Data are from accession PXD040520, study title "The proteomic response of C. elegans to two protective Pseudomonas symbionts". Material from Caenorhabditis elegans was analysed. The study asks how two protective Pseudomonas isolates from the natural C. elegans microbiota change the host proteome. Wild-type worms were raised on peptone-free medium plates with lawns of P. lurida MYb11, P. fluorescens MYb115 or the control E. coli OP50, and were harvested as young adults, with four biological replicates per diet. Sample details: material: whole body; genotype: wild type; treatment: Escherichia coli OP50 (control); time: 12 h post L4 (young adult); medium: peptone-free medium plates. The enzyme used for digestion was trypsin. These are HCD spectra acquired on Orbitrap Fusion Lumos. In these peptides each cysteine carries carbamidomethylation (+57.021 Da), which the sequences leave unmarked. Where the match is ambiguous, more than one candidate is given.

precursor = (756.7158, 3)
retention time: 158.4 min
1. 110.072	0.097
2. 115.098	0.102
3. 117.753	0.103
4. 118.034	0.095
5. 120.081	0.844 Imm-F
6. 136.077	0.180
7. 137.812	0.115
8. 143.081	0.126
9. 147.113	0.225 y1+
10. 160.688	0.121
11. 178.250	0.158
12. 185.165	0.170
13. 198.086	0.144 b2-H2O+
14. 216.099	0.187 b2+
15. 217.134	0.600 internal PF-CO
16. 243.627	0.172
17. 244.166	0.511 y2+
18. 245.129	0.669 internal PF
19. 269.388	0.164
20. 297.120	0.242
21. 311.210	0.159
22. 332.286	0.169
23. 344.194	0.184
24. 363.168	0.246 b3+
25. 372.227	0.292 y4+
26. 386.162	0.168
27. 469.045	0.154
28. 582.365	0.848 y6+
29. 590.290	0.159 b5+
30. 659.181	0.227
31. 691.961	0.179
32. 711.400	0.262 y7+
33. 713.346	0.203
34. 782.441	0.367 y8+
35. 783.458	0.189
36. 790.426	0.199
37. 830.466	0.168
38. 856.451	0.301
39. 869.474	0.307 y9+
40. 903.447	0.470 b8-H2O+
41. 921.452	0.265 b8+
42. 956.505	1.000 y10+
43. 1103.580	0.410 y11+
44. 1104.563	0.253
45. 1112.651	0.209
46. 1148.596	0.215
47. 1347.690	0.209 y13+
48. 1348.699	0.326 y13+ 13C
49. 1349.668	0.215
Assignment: NTFLNLSMPFFSSAEPIGAPK - 99%
Modified residues: none | Molecular formula: C105H158N24O30S | Monoisotopic mass: 2267.1296 Da | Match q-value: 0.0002 | Taxon: Caenorhabditis elegans | Precursor neutral mass: 2267.126 Da | Residues whose order the peaks leave open: N1-T2, L4-N5, L6-M8, P9-F10, P16-I17, G18-A19